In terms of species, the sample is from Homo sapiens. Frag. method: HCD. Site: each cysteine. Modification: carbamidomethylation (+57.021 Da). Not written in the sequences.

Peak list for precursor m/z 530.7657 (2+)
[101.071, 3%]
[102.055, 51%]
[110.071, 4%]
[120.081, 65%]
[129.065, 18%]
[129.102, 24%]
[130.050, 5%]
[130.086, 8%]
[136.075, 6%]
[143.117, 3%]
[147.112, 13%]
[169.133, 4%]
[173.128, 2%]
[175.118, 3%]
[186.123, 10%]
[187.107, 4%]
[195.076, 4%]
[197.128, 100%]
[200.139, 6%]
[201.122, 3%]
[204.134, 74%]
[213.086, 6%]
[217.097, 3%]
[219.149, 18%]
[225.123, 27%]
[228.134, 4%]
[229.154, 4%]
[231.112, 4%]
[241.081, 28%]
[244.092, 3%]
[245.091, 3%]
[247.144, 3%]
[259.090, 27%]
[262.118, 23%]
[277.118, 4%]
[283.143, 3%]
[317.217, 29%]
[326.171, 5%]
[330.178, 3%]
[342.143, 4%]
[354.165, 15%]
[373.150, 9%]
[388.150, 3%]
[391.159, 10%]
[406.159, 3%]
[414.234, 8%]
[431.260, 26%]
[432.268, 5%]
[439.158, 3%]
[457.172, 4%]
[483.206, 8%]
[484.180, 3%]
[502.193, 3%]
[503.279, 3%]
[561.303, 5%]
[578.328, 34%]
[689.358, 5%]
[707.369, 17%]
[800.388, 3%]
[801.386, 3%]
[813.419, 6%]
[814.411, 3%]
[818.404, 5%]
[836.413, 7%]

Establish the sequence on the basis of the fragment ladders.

The precursor appears at m/z 530.7657 with charge 2+; its neutral mass is 1059.517 Da.

The y series is read from the C-terminus and starts from water plus a proton (19.018):
y1 147.112: +128.094 = K
y2 204.134: +57.022 = G
y3 317.217: +113.083 = L/I
y4 431.260: +114.043 = N
y5 578.328: +147.068 = F
y6 707.369: +129.041 = E
y7 836.413: +129.044 = E
Last y ion to MH+: 224.11 = a gap, not read here

b series (read from the N-terminus; start 1.007, a proton):
b? 225.123: +224.116 = a gap, not read here
b? 354.165: +129.042 = E
b? 483.206: +129.041 = E

From these steps alone: <224.116>EEFNLGK. I and L are not distinguished.

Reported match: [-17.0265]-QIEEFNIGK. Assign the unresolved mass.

Gap 224.116 -> [-17.0265]-QI (224.116)
Whole peptide: calculated 1059.524 Da, measured 1059.517.

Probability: 99%
Peaks accounted for:
101.071 immonium Q
102.055 immonium E
120.081 immonium F
129.102 y1-18
130.086 y1-17
147.112 y1
186.123 y2-18
187.107 y2-17
197.128 a2
200.139 internal-NI-28
204.134 y2
225.123 b2
228.134 internal-NI
241.081 internal-EE-18
259.090 internal-EE
262.118 internal-FN
277.118 internal-EF
317.217 y3
326.171 a3
354.165 b3
373.150 internal-EFN-18
388.150 internal-EEF-18
391.159 internal-EFN
406.159 internal-EEF
414.234 y4-17
431.260 y4
483.206 b4
561.303 y5-17
578.328 y5
689.358 y6-18
707.369 y6
818.404 y7-18
836.413 y7